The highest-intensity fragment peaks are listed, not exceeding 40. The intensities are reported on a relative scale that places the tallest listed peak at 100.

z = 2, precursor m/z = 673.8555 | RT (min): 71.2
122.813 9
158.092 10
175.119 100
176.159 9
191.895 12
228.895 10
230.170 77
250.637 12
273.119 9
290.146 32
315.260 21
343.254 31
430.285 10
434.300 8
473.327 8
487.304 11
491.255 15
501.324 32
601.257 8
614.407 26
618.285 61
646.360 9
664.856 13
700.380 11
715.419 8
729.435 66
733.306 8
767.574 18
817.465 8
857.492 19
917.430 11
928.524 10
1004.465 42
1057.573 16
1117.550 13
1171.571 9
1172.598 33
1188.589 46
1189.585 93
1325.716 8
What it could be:
- [TMT6plex]-LSAIDQAEDR (probable)
PTMs: a TMT 6/10/11-plex tag on the N-terminus | Molecular formula: C53[13C]4H96N15[15N]O21 | Monoisotopic mass: 1345.7040 Da | Share of listed intensity explained: 68% | Protein match: Carbamoyl phosphate synthase large chain (carB, A0A5P5ZBW6) | Position in protein: 120-129
Interpreted peaks:
y1-NH3 158.092
y1 175.119
cleaved tag 230.170
y2-NH3 273.119
y2 290.146
a1 315.260
b1 343.254
b2 430.285
a3 473.327
b3 501.324
y5-NH3 601.257
b4 614.407
y5 618.285
precursor-H2O^2 664.856
b5 729.435
y6 733.306
b6 857.492
y8 917.430
b7 928.524
y9 1004.465
b8 1057.573
b9 1172.598

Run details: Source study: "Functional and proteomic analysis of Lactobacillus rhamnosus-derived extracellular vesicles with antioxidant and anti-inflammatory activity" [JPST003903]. This one is from Lacticaseibacillus rhamnosus. Vesicles lysed in 8 M urea, reduced with DTT, alkylated with iodoacetamide, trypsin digested, C18 desalted, TMT 6-plex labelled and pooled; nano-LC on PepMap C18 50 cm, 180 min gradient, Orbitrap Exploris 480. Experimental condition: strain: BS-Pro-8 (KCTC 15876BP); material: bacterial vesicles (extracellular vesicles and cell-derived vesicles, pooled); method: TMT 6-plex, nano-LC C18, Orbitrap Exploris 480; tmt channels: extracellular vesicles and cell-derived vesicles. Proteins were cut into peptides with trypsin. Note that fragmentation was by HCD.